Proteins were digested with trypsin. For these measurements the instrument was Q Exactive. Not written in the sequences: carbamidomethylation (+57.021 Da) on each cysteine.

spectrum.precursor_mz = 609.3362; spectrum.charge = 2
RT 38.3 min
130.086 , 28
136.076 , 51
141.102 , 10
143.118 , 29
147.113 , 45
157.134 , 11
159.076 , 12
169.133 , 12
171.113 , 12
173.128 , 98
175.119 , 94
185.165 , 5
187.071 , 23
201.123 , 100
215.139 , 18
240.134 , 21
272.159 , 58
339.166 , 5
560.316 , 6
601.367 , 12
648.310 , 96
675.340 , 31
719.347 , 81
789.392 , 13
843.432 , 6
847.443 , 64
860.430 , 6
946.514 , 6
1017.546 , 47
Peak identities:
* 175.119 = y1 +R
* 648.310 = y6
* 719.347 = y7 +A
* 847.443 = y8 +K
* 946.514 = y9 +V
* 1017.546 = y10 +A
* 201.123 = b2 +TV
* 272.159 = b3 +A
* 173.128 = a2
* 143.118 = int(VA-CO)
* 171.113 = int(VA)
Sequences that fit:
#1 TVAVKAPGFGDR, probability 99%
Molecular formula: C54H88N16O16 | Monoisotopic mass: 1216.6564 Da | Cleavages seen: 6 of 11